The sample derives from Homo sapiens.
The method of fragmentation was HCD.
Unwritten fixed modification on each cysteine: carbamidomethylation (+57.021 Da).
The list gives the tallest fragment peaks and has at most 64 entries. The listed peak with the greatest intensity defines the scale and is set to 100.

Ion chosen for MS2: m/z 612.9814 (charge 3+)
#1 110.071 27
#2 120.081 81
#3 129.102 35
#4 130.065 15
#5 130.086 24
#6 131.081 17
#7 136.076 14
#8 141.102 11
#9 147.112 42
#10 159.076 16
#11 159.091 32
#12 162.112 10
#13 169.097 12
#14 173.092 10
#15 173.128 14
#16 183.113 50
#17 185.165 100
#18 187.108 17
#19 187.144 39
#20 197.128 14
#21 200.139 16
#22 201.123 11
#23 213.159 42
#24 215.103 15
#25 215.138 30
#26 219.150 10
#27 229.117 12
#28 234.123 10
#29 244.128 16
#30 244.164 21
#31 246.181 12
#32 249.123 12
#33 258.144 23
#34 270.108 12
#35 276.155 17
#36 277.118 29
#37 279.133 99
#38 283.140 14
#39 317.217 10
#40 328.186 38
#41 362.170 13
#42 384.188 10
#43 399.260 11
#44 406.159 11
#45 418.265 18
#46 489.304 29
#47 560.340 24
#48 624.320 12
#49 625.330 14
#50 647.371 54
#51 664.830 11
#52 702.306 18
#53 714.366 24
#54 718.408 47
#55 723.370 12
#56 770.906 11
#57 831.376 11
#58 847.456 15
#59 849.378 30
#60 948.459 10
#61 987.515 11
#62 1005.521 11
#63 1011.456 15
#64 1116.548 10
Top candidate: VLDVFEEGTEASAATAVK
Assignment confidence: very strong, 99%
Not ruled out: n/a
Modified residues: none
Chemical formula: C80H129N19O30
Calculated monoisotopic mass: 1835.9153 Da
Error: +3.9 ppm
Explained intensity: 45%
Bonds covered: 12 of 17
Order not shown by the fragments: V1-L2, V4-E7, G8-T9
Assignments: {"120.08": "imm(F)", "129.10": "y1-H2O", "130.09": "y1-NH3", "147.11": "y1", "185.17": "a2", "201.12": "y4-NH3++", "213.16": "b2", "244.13": "int(AAT)", "246.18": "y2", "317.22": "y3", "328.19": "b3", "362.17": "int(DVF)", "406.16": "int(FEE)", "418.27": "y4", "489.30": "y5", "560.34": "y6", "647.37": "y7", "718.41": "y8", "847.46": "y9", "987.52": "y11-H2O", "1005.52": "y11", "1116.55": "y12-H2O"}